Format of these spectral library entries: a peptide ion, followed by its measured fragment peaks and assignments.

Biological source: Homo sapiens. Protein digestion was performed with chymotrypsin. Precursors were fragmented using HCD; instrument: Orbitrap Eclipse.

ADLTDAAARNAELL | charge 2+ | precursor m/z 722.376
120.081; 42
129.103; 47
132.102; 78 [y_1]
159.077; 40 [a_2]
169.134; 36
171.077; 46
181.565; 40
187.072; 122 [b_2]
187.145; 39 [internal-LT-CO]
197.129; 62 [internal-LT-H2O]
201.124; 36
215.140; 131 [internal-LT]
217.082; 40 [internal-TD]
245.187; 265 [y_2]
258.110; 39 [internal-DAA]
263.141; 48
272.160; 41 [a_3]
281.115; 55
288.120; 50 [internal-TDA]
300.157; 175 [b_3]
312.156; 55 [internal-DLT-H2O]
330.168; 59 [internal-DLT]
355.199; 42
383.194; 93 [b_4-H2O]
401.205; 141 [b_4]
498.227; 67 [b_5-H2O]
500.247; 41 [b_10++]
516.233; 59 [b_5]
535.769; 65 [b_11++]
542.265; 88
569.259; 58 [b_6-H2O]
587.272; 62 [b_6]
591.285; 69 [b_12-H2O++]
600.289; 37 [b_12++]
613.306; 116
658.306; 38 [b_7]
684.344; 132
715.410; 150 [y_6]
726.391; 40
771.377; 69
786.449; 285 [y_7]
797.428; 50
799.372; 164
857.484; 372 [y_8]
885.447; 100 [b_9]
897.928; 54
900.418; 214
912.452; 72
928.522; 401 [y_9]
961.958; 42
999.489; 75 [b_10]
1013.502; 183
1026.525; 42 [y_10-NH3]
1042.529; 67 [a_11]
1043.547; 558 [y_10]
1070.522; 164 [b_11]
1126.583; 47 [y_11-H2O]
1128.531; 48
1144.594; 443 [y_11]
1171.571; 169 [a_12]
1181.557; 57 [b_12-H2O]
1199.564; 1000 [b_12]
1257.688; 40 [y_12]
1312.647; 68 [b_13]
ID confidence: 99%

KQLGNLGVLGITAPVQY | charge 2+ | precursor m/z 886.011
129.102; 122
131.085; 52
136.075; 55 [immonium Y]
149.096; 56
169.098; 57 [internal-AP]
169.133; 406 [internal-PV-CO]
181.555; 71
181.576; 65
182.081; 107 [y_1]
197.128; 390 [internal-PV]
202.081; 69
214.155; 117
228.134; 134 [internal-NL]
247.107; 161
254.150; 95
268.165; 51 [internal-APV]
292.129; 960 [y_2-H2O]
293.113; 673 [y_2-NH3]
310.139; 592 [y_2]
314.171; 50
325.187; 1000 [internal-PVQ]
341.219; 50
343.197; 87 [internal-GITA]
367.233; 58
370.245; 77 [b_3]
396.224; 90 [internal-APVQ]
427.258; 72
489.234; 152 [y_4-NH3]
506.261; 846 [y_4]
524.275; 53
529.263; 92
537.303; 100
541.313; 73 [b_5]
554.330; 65
577.298; 170 [y_5]
588.857; 65 [b_12-H2O++]
598.368; 50
610.377; 69
637.364; 70 [b_6-NH3]
642.339; 74
650.392; 61
654.393; 120 [b_6]
711.414; 126 [b_7]
782.485; 73 [a_8]
792.475; 50 [b_8-H2O]
793.457; 71 [b_8-NH3]
810.482; 313 [b_8]
906.536; 64 [b_9-NH3]
923.562; 286 [b_9]
963.569; 56 [b_10-NH3]
980.587; 279 [b_10]
1065.664; 68
1076.647; 67 [b_11-NH3]
1093.665; 218 [b_11]
1135.648; 54
1176.696; 102
1194.709; 134 [b_12]
1231.708; 51
1237.762; 62 [a_13]
1238.760; 62 [a_13 isotope]
1247.742; 156 [b_13-H2O]
1248.734; 204 [b_13-NH3]
1265.750; 470 [b_13]
1461.872; 102 [b_15]
ID confidence: 99%

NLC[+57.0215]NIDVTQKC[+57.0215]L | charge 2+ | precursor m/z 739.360
120.081; 63
129.102; 190
133.043; 298 [immonium C(cam)]
155.118; 92
166.086; 147
177.102; 255
183.113; 154
200.139; 1000 [a_2]
205.097; 200
215.103; 45 [internal-DV]
228.134; 351 [b_2]
230.059; 47
230.114; 212 [internal-TQ]
239.150; 104
240.134; 122
246.128; 45
257.161; 87 [internal-QK]
274.122; 121 [y_2-H2O]
275.081; 258 [internal-C[+57.0215]N]
279.143; 43
280.131; 52
292.133; 323 [y_2]
297.156; 60
341.183; 65
343.156; 64
358.209; 119 [internal-TQK]
360.171; 52 [a_3]
371.140; 72 [b_3-NH3]
388.166; 444 [b_3]
398.151; 67
411.201; 66
420.228; 448 [y_3]
426.199; 43
442.228; 52 [internal-NIDV]
444.210; 48 [internal-DVTQ]
485.180; 74 [b_4-NH3]
486.167; 76
502.209; 107 [b_4]
503.193; 187 [internal-C[+57.0215]NID]
518.240; 127 [internal-TQKC[+57.0215]]
530.272; 73 [y_4-H2O]
531.263; 98 [y_4-NH3]
548.287; 128 [y_4]
570.271; 47
598.265; 74 [b_5-NH3]
602.261; 79
615.293; 141 [b_5]
617.303; 49
649.335; 338 [y_5]
732.334; 112
748.403; 128 [y_6]
812.363; 52 [b_7-NH3]
829.388; 46 [b_7]
845.419; 81 [y_7-H2O]
846.410; 71 [y_7-NH3]
863.430; 314 [y_7]
949.475; 133
959.466; 87
976.511; 142 [y_8]
1062.559; 55
1090.556; 190 [y_9]
1119.494; 56
1233.556; 78 [y_10-NH3]
1250.583; 277 [y_10]
ID confidence: 99%

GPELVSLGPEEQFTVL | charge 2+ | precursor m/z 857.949
120.080; 695 [immonium F]
129.102; 204
132.102; 111 [y_1]
155.081; 281 [b_2]
173.129; 313
181.566; 448
185.164; 100
187.144; 201
199.107; 118
201.123; 330
215.139; 170
227.102; 420
229.118; 128
231.113; 179
231.171; 319 [y_2]
235.108; 131
243.134; 201
244.093; 237
254.150; 119
267.099; 120
276.134; 261
284.124; 1000 [b_3]
340.186; 260 [internal-PEL]
356.146; 179 [internal-PEE]
369.213; 251 [a_4]
374.135; 194
379.198; 127 [b_4-H2O]
383.194; 163
391.162; 537
397.208; 455 [b_4]
413.166; 142 [internal-GPEE]
431.195; 195
449.206; 261
451.259; 126
466.228; 170
468.282; 393 [a_5]
484.211; 186
496.278; 540 [b_5]
506.189; 272
541.229; 254
562.289; 193
579.317; 99
583.311; 176 [b_6]
630.305; 130
631.271; 124 [internal-PEEQF]
654.310; 96
657.247; 100
674.280; 181
678.385; 123 [b_7-H2O]
688.289; 133
696.406; 158
714.310; 100
723.337; 171
741.340; 190
771.334; 201
870.410; 195
888.408; 156
971.448; 215
1070.509; 130
1108.559; 156 [b_11]
1218.599; 130 [b_12-H2O]
1236.606; 257 [b_12]
1386.684; 130
1466.710; 193 [b_14-H2O]
ID confidence: 99%